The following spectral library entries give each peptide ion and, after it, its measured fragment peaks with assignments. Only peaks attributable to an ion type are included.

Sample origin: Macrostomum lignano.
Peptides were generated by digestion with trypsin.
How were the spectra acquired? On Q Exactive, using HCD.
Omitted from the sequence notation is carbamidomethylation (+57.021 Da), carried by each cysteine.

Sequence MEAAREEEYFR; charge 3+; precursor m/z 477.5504
102.06 = 10% = imm E
104.05 = 59% = imm M
112.09 = 13% = imm R-NH3
120.08 = 100% = imm F
136.08 = 51% = imm Y
157.11 = 8% = y(1)-H2O
158.09 = 16% = y(1)-NH3
175.12 = 57% = y(1)
233.10 = 30% = a(2)
261.09 = 14% = b(2)
305.16 = 10% = y(2)-NH3
322.19 = 10% = y(2)
485.25 = 10% = y(3)
550.26 = 11% = y(8)++
585.78 = 54% = y(9)++
614.29 = 10% = y(4)
641.30 = 11% = y(10)-H2O++
650.30 = 40% = y(10)++
Chance of being right: 0.99

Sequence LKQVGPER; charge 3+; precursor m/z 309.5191
101.07 = 19% = imm Q
112.09 = 8% = imm R-NH3
127.09 = 15% = internal GP-CO
155.08 = 9% = internal GP
158.09 = 12% = y(1)-NH3
175.12 = 100% = y(1)
199.11 = 9% = internal PE-CO
201.11 = 43% = y(3)++
227.10 = 12% = internal PE
242.19 = 16% = b(2)
285.16 = 7% = internal QVG
286.15 = 17% = y(2)-H2O
287.14 = 6% = y(2)-NH3
304.16 = 47% = y(2)
370.25 = 20% = b(3)
383.20 = 6% = y(3)-H2O
384.19 = 11% = y(3)-NH3
401.21 = 91% = y(3)
407.23 = 8% = y(7)++
441.21 = 10% = y(4)-NH3
458.24 = 68% = y(4)
557.30 = 30% = y(5)
668.34 = 8% = y(6)-NH3
685.36 = 16% = y(6)
Chance of being right: 0.99

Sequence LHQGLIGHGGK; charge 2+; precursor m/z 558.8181
101.07 = 7% = imm Q
110.07 = 65% = imm H
129.10 = 62% = y(1)-H2O
130.09 = 10% = y(1)-NH3
147.11 = 16% = y(1)
167.09 = 4% = internal GH-CO
195.09 = 8% = internal GH
204.13 = 5% = y(2)
223.16 = 27% = a(2)
233.14 = 4% = b(2)-H2O
251.15 = 100% = b(2)
261.16 = 22% = y(3)
266.12 = 11% = internal HQ
379.21 = 16% = b(3)
380.21 = 5% = y(4)-H2O
398.21 = 13% = y(4)
436.23 = 5% = b(4)
455.24 = 22% = y(5)
502.28 = 28% = y(10)++
549.32 = 4% = b(5)
550.31 = 6% = p-NH3++
568.32 = 11% = y(6)
738.43 = 26% = y(8)
849.46 = 33% = y(9)-NH3
866.48 = 18% = y(9)
Chance of being right: 0.99

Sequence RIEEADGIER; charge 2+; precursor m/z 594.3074
102.06 = 14% = imm E
112.09 = 17% = imm R-NH3
157.11 = 15% = y(1)-H2O
158.09 = 14% = y(1)-NH3
175.12 = 100% = y(1)
201.09 = 7% = internal EA
287.14 = 14% = y(2)-NH3
304.16 = 6% = y(2)
399.24 = 10% = b(3)
457.24 = 5% = y(4)-NH3
474.27 = 91% = y(4)
511.25 = 5% = b(4)-NH3
528.28 = 11% = b(4)
585.79 = 79% = p-NH3++
599.32 = 5% = b(5)
660.33 = 12% = y(6)
697.31 = 16% = b(6)-NH3
714.34 = 68% = b(6)
754.33 = 6% = b(7)-NH3
771.36 = 25% = b(7)
789.37 = 12% = y(7)
856.45 = 13% = a(8)
884.45 = 12% = b(8)
918.42 = 14% = y(8)
985.50 = 10% = a(9)
1013.49 = 21% = b(9)
1031.50 = 17% = y(9)
Chance of being right: 0.99

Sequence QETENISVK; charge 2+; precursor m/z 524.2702
101.07 = 26% = a(1)
102.06 = 21% = imm E
129.10 = 100% = y(1)-H2O
130.09 = 41% = y(1)-NH3
147.11 = 61% = y(1)
230.11 = 16% = a(2)
240.10 = 13% = b(2)-H2O
241.08 = 19% = b(2)-NH3
246.18 = 19% = y(2)
333.21 = 46% = y(3)
345.14 = 12% = internal TEN
515.26 = 35% = p-H2O++
560.34 = 23% = y(5)
584.23 = 21% = b(5)-H2O
689.38 = 15% = y(6)
790.43 = 21% = y(7)
Chance of being right: 0.99